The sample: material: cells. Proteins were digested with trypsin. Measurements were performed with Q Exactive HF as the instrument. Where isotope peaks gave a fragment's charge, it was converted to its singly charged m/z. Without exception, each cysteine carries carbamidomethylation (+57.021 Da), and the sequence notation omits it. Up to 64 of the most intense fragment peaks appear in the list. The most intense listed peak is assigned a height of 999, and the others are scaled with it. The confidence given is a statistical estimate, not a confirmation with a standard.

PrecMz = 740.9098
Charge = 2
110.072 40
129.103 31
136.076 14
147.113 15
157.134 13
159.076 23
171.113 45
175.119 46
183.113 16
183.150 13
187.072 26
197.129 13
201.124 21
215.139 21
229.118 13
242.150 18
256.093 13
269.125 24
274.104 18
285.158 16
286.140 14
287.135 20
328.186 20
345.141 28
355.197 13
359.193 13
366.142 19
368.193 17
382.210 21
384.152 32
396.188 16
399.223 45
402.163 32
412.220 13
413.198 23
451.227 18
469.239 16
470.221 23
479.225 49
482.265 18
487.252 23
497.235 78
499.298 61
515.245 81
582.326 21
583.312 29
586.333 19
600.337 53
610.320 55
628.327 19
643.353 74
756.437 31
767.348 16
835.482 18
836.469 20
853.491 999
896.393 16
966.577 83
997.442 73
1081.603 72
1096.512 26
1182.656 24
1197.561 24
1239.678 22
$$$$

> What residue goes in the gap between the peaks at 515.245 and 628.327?
The match is leucine or isoleucine (L/I): gap 113.082, residue mass 113.084.

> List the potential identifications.
LGAGTDIPLGSPVAGR
Certainty: 99%
Close rivals: none close

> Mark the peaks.
m/z 159.076: GT internal
m/z 171.113: b2
m/z 175.119: y1
m/z 197.129: PV internal
m/z 201.124: DI-CO internal
m/z 229.118: DI internal
m/z 242.150: b3
m/z 256.093: GTD-H2O internal
m/z 274.104: GTD internal
m/z 287.135: GAGT internal
m/z 345.141: AGTD internal
m/z 355.197: PLGS internal
m/z 382.210: b5-H2O
m/z 487.252: a6
m/z 497.235: b6-H2O
m/z 499.298: y5
m/z 515.245: b6
m/z 583.312: y12-NH3++
m/z 586.333: y6
m/z 600.337: a7
m/z 610.320: b7-H2O
m/z 628.327: b7
m/z 643.353: y7
m/z 756.437: y8
m/z 835.482: y9-H2O
m/z 836.469: y9-NH3
m/z 853.491: y9
m/z 966.577: y10
m/z 1081.603: y11
m/z 1182.656: y12
m/z 1239.678: y13

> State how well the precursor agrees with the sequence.
From the calculated m/z, 740.9095, an error of +0.3 ppm follows.

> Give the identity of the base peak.
Peak at m/z 853.491, assigned y9: the last 9 residues (PLGSPVAGR), charge 1+.

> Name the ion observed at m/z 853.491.
m/z 853.491 is due to y9, that is, the last 9 residues (PLGSPVAGR), charge 1+.

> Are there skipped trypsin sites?
No missed cleavages.